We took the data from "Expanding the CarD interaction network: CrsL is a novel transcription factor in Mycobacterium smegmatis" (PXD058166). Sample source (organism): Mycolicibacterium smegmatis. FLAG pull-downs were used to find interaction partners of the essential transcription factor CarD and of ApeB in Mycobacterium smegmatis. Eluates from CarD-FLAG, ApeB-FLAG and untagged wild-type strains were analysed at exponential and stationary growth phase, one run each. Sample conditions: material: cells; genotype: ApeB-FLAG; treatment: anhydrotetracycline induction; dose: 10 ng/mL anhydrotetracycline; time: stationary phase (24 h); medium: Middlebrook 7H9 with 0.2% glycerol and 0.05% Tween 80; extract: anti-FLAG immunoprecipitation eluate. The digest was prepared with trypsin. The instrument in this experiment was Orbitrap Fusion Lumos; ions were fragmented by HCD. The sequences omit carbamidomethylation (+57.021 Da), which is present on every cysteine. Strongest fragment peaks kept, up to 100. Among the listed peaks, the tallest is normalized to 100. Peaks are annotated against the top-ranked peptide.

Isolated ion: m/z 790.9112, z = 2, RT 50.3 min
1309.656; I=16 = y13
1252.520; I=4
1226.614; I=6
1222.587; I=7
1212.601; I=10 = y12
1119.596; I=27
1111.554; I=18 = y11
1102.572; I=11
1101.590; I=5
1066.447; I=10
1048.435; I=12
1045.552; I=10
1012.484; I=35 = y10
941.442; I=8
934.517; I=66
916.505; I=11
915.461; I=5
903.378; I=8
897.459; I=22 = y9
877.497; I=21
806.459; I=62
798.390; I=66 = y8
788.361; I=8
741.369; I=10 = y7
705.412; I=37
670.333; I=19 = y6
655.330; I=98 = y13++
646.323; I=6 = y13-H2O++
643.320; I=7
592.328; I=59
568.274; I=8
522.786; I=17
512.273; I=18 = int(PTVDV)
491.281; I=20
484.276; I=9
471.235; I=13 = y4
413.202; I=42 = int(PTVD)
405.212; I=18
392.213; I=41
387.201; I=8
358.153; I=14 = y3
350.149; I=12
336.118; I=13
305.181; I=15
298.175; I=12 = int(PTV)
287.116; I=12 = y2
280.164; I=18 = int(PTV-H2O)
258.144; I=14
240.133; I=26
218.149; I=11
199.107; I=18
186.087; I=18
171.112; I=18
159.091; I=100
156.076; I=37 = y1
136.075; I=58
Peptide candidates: {"TGIPTVDVGAAQLAMH": "confident"}
PTMs: none; Calculated monoisotopic mass: 1579.8028 Da; Precursor mass error: +3.2 ppm; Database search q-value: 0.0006; Species: Mycolicibacterium smegmatis; Neutral mass: 1579.808 Da; Termini: one end was not made by the enzyme